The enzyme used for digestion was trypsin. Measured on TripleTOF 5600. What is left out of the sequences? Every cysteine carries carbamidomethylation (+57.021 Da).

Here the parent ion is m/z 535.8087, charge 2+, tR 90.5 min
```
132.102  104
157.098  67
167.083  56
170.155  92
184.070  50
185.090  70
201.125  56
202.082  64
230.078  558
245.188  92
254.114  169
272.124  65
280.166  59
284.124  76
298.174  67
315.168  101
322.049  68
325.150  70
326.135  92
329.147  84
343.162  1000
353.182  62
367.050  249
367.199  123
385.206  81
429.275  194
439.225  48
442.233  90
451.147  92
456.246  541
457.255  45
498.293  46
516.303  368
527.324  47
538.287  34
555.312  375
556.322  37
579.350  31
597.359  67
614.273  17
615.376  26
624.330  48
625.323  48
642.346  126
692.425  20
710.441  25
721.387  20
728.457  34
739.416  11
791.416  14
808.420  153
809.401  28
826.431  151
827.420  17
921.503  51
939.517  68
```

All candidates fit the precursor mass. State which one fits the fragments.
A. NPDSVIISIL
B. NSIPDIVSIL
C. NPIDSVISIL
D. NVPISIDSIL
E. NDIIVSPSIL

Candidate E. Matched b and y ions by option: 4 for A, 6 for B, 4 for C, 4 for D and 13 for E.

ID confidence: firm, 99%
Ion assignments: y1 at 132.102, int SI at 201.125, a2 at 202.082, b2 at 230.078, y2 at 245.188, int SPS-H2O at 254.114, int SPS at 272.124, int PSI-H2O at 280.166, int PSI at 298.174, a3 at 315.168, b3-H2O at 325.150, b3-NH3 at 326.135, b3 at 343.162, int SPSI at 385.206, y4 at 429.275, b4-NH3 at 439.225, b4 at 456.246, y5-H2O at 498.293, y5 at 516.303, b5-NH3 at 538.287, b5 at 555.312, y6-H2O at 597.359, y6 at 615.376, b6-H2O at 624.330, b6-NH3 at 625.323, b6 at 642.346, y7-H2O at 710.441, b7-H2O at 721.387, y7 at 728.457, b8-H2O at 808.420, b8-NH3 at 809.401, b8 at 826.431, b9-H2O at 921.503, b9 at 939.517